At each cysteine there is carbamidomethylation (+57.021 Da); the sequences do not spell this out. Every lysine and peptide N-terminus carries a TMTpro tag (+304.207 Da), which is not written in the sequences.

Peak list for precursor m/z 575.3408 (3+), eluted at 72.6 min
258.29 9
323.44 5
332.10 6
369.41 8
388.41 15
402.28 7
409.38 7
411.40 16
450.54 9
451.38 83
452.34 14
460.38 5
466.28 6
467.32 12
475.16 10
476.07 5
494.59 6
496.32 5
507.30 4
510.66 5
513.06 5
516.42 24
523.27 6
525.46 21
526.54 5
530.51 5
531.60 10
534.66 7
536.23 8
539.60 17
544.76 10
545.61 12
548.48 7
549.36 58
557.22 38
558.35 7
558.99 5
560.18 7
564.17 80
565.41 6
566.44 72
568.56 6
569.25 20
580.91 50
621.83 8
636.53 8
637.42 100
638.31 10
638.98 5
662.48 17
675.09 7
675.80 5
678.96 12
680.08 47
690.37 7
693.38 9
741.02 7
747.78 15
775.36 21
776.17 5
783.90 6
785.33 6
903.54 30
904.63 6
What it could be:
1. DLEIQQELK, 99%
Molecular formula: C64[13C]14H132N14[15N]4O24
Precursor mass error: -0.4 ppm
Matched intensity: 44%
Bond coverage: 6 of 8
From protein: Centromere-associated protein E (CENPE, Q02224)
Position in protein: 1919-1927
Species: Homo sapiens
Neutral mass: 1723.001 Da
Order taken from the database: D1-E3
Explained peaks:
388.41 b4^2+
411.40 y4^2+
451.38 y1
475.16 y5^2+
516.42 b6^2+
564.17 y2
580.91 b7^2+
637.42 b8^2+
662.48 b3
693.38 y3
775.36 b4
776.17 b4 iso1
903.54 b5
904.63 b5 iso1

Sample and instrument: The origin of the sample is Homo sapiens. Proteins were cut into peptides with trypsin. Fragment spectra were generated by CID and measured on Orbitrap Fusion Lumos. Fragment masses are of low resolution, good to about 0.5 m/z.